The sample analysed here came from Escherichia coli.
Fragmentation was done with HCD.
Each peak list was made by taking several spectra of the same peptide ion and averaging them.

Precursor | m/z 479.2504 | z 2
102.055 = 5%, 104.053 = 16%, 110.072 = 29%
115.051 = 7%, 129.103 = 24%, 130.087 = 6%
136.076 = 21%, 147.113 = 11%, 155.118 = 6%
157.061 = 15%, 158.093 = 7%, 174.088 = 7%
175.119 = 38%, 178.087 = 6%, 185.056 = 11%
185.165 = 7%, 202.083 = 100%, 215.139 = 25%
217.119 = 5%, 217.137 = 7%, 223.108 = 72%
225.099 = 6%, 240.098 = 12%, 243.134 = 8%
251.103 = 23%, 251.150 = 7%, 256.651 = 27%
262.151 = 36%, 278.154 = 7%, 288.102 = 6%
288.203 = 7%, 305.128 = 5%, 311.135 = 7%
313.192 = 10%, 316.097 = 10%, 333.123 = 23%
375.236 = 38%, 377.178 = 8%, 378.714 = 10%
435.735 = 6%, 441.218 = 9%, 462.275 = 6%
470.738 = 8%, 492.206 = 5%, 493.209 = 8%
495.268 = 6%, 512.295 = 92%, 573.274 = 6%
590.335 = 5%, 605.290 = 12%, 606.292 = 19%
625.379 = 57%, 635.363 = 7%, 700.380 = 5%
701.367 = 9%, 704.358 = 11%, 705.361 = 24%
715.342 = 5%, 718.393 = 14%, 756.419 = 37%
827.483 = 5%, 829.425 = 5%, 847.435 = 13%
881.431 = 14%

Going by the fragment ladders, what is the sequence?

With a charge of 2+, the precursor at m/z 479.2504 amounts to 956.486 Da as a neutral molecule.

Stepping through the y ions from the C-terminus, beginning from water plus a proton (19.018):
y1 175.119: +156.101 = R
y2 288.203: +113.084 = L/I
y3 375.236: +87.033 = S
y4 512.295: +137.059 = H
y5 625.379: +113.084 = L/I
y6 756.419: +131.040 = M
Spacing between the final y ion and MH+: 201.07 = a gap (could be N + S, in either order)

We read the b series from the N-terminus, starting from a proton (1.007):
b2 202.083: +201.076 = a gap (could be N + S, in either order)
b3 333.123: +131.040 = M

Reading, N- to C-terminus: [201.076]MLHSLR (unresolved stretches are given as masses). Each L may be isoleucine.

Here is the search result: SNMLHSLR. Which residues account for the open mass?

SN weighs 201.075, for the gap of 201.076.
Whole peptide: calculated 956.486 Da, measured 956.486.

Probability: 0.99
Annotated peaks:
b2 202.083
y4 512.295
y5 625.379
y1 175.119
y3 375.236
y6 756.419
immonium H 110.072
y4++ 256.651
b3 333.123
immonium M 104.053
b2-NH3 185.056
y5++ 313.192
b3-NH3 316.097
y6++ 378.714
precursor-NH3++ 470.738
y1-NH3 158.093
int. LH 251.150
a2 174.088
y2 288.203
y7++ 435.735
y4-NH3 495.268
int. HS 225.099
a3 305.128